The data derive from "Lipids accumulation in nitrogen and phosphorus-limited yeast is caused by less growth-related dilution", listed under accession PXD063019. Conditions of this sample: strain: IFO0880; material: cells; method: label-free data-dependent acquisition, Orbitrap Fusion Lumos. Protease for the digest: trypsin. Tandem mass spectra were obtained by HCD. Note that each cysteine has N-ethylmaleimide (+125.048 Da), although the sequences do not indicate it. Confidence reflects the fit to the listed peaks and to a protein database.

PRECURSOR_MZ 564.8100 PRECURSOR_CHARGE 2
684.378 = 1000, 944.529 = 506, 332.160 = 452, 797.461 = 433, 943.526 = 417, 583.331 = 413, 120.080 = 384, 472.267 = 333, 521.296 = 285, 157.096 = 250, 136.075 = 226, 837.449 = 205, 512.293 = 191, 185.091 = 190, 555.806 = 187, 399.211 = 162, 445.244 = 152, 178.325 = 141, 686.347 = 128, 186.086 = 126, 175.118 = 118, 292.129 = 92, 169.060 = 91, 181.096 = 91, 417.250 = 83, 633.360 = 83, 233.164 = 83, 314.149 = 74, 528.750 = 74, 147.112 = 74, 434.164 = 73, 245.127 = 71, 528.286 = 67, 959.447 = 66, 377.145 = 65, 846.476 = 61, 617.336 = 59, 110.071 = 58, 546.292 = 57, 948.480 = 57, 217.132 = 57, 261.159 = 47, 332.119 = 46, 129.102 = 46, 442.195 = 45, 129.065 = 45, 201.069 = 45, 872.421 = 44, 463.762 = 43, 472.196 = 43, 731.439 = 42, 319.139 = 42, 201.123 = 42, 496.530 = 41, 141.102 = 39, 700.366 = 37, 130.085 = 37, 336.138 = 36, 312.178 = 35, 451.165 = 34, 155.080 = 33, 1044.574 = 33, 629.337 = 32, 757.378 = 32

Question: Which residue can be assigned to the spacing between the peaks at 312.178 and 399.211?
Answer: The separation is 87.033, consistent with serine (S) at residue mass 87.032.

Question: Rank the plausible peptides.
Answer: SPFLTALSHR [high, 99%]

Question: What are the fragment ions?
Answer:
* 110.071 = H immonium
* 120.080 = F immonium
* 157.096 = a2
* 175.118 = y1
* 185.091 = b2
* 201.123 = LS internal
* 217.132 = PF-CO internal
* 233.164 = FL-CO internal
* 245.127 = PF internal
* 261.159 = FL internal
* 312.178 = y2
* 314.149 = b3-H2O
* 332.160 = b3
* 399.211 = y3
* 417.250 = a4
* 445.244 = b4
* 463.762 = y8-H2O 2+
* 512.293 = y4
* 521.296 = y9 2+
* 528.286 = b5-H2O
* 546.292 = b5
* 555.806 = parent-H2O 2+
* 583.331 = y5
* 684.378 = y6
* 797.461 = y7
* 944.529 = y8

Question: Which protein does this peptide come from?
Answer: FGENESH: predicted gene_2.654 protein (FGENESH: predicted gene_2.654, A0A0K3C7E4, Rhodotorula toruloides), residues 687 to 696; the same sequence is also encoded elsewhere (other genes: 2).

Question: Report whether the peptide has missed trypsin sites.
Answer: Missed cleavages: none.

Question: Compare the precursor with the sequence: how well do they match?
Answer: From the calculated m/z, 564.8116, an error of -2.9 ppm follows.

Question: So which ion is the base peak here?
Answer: The identity of the m/z 684.378 peak is y6: the last 6 residues (TALSHR), charge 1+.